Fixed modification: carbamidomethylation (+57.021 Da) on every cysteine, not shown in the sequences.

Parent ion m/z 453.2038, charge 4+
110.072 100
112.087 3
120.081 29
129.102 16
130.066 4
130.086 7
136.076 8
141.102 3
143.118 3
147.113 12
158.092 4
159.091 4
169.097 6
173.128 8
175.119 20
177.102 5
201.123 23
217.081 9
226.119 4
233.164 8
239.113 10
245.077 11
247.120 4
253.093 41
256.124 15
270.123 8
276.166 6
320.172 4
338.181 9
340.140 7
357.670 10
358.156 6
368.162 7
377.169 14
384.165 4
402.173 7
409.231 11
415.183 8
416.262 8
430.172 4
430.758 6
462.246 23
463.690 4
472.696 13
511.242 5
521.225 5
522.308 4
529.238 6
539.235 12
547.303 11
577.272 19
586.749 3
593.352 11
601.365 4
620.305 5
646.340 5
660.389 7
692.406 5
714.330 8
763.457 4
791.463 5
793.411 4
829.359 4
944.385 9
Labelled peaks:
110.07 → imm. H
253.09 → internal-DH
462.25 → y3+
175.12 → y1+
577.27 → y4+
377.17 → b6++
472.70 → y7++
539.24 → b4+
239.11 → b2+
357.67 → y5++
944.39 → y7+
136.08 → imm. Y
415.18 → y6++
270.12 → b4++
714.33 → y5+
368.16 → b6-H2O++
402.17 → b3+
276.17 → y2+
529.24 → y8++
521.23 → b4-H2O+
511.24 → a4+
829.36 → y6+
384.17 → b3-H2O+
463.69 → y7-H2O++
158.09 → y1-NH3+
159.09 → imm. W
586.75 → y9++
112.09 → imm. R-NH3
Best hit: HTYHVDIN[Deamidated]DHDWTR (99%)
Mods: deamidation on N8; Chemical formula: C79H108N24O26; Monoisotopic mass: 1808.7867 Da; Precursor mass error: -0.3 ppm; Matched intensity: 56%; Backbone bonds with an ion: 12 of 13; Source protein: Semenogelin-2 (SEMG2, Q02383); Taxon: Homo sapiens; Measured neutral mass: 1808.786 Da; Stretches of unproven order: H1-T2

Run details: Sample origin: Homo sapiens. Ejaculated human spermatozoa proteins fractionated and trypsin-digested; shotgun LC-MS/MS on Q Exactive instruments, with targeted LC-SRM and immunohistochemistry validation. Conditions of this sample: material: ejaculated spermatozoa. Fragmentation by HCD.